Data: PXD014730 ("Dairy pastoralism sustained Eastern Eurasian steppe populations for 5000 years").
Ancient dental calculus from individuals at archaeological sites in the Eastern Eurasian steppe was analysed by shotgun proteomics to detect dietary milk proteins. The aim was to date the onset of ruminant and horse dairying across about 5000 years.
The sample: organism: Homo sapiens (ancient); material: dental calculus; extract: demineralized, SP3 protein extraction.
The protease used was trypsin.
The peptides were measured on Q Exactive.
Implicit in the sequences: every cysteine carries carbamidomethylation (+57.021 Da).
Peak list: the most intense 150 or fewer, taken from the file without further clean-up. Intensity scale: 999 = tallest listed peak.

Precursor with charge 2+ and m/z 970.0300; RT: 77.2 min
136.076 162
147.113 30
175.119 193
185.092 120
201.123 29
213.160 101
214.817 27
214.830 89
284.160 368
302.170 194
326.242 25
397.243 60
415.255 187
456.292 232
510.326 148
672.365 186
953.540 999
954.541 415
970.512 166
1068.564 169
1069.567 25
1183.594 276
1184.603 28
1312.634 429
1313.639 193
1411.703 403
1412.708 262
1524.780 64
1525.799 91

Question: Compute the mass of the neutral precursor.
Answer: 1938.045 Da. Working: subtract the proton mass 1.00728 from the m/z, then multiply by 2.

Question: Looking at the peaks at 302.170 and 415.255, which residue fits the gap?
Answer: The spacing of 113.085 matches leucine or isoleucine (L/I), whose residue mass is 113.084.

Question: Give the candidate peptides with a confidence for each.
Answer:
#1 TTVLLVEDDPAISEPLAR (prob. 0.90)

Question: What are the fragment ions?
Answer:
  175.119 y1
  185.092 b2-H2O
  201.123 int TV
  213.160 int VL
  284.160 b3-H2O
  302.170 b3
  326.242 int VLL
  397.243 b4-H2O
  415.255 b4
  456.292 y4
  510.326 b5-H2O
  672.365 y6
  953.540 y9
  954.541 y9 13C
  1068.564 y10
  1069.567 y10 13C
  1183.594 y11
  1184.603 y11 13C
  1312.634 y12
  1313.639 y12 13C
  1411.703 y13
  1412.708 y13 13C
  1524.780 y14

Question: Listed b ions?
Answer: b3 and b4.

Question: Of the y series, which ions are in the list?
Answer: y1, y4, y6, y9, y10, y11, y12, y13 and y14.